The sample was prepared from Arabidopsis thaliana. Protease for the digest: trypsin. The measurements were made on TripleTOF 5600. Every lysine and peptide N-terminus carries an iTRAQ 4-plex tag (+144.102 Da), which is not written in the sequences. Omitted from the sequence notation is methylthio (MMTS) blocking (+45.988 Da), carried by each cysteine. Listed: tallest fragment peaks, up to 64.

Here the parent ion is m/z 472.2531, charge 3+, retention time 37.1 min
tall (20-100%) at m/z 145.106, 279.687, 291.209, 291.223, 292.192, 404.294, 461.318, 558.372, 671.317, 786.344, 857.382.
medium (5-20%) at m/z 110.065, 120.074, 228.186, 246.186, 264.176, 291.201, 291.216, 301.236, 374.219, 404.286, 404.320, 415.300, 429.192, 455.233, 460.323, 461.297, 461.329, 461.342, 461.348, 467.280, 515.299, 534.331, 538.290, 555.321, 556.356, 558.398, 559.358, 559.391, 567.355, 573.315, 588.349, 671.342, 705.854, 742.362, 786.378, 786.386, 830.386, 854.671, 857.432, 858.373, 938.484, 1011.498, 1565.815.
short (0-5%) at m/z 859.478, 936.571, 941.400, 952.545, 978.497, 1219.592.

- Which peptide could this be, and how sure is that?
  FYTDDAPGLK (0.99)

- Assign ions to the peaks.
  857.382  b6
786.344  b5
279.687  y4++
558.372  y4
461.318  y3
671.317  b4
404.294  y2
291.216  y1
455.233  b2
859.478  y7

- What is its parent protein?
  Protein transport protein Sec61 subunit beta (At2g45070, P38389), residues 43 to 52 (not unique: other genes encoding it, 6).

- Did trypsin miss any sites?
  Missed sites: 0.

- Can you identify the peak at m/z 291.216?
  The ion at m/z 291.216 is y1, corresponding to the last residue (K), charge 1+.